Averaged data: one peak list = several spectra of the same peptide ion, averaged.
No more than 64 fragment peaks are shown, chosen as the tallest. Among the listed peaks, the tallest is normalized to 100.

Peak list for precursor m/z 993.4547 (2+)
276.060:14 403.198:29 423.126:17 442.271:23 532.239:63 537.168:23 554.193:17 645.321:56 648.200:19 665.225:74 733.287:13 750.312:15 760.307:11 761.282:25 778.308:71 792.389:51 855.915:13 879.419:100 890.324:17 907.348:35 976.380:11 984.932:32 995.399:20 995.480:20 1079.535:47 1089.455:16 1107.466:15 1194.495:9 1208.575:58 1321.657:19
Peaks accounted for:
* 403.198 = y3+
* 532.239 = y4+
* 645.321 = y5+
* 792.389 = y6+
* 879.419 = y7+
* 1079.535 = y9+
* 1208.575 = y10+
* 1321.657 = y11+
* 855.915 = y14++
* 276.060 = b2+
* 423.126 = b3+
* 537.168 = b4+
* 665.225 = b5+
* 778.308 = b6+
* 907.348 = b7+
* 1107.466 = b9+
* 1194.495 = b10+
* 648.200 = b5-NH3+
* 761.282 = b6-NH3+
* 890.324 = b7-NH3+
* 976.380 = b8-H2O+
* 1089.455 = b9-H2O+
* 750.312 = a6+
* 984.932 = precursor-NH3++
Candidates:
- DC(+57.02)FNQIESLSFLENNR (confident, 99%)
Formula: C84H128N24O30S
Monoisotopic mass: 1984.8949 Da
Matched intensity: 89%
Order taken from the database: D1-C2, S8-L9, N14-R16

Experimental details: Sample: Zea mays. The data were collected using CID fragmentation.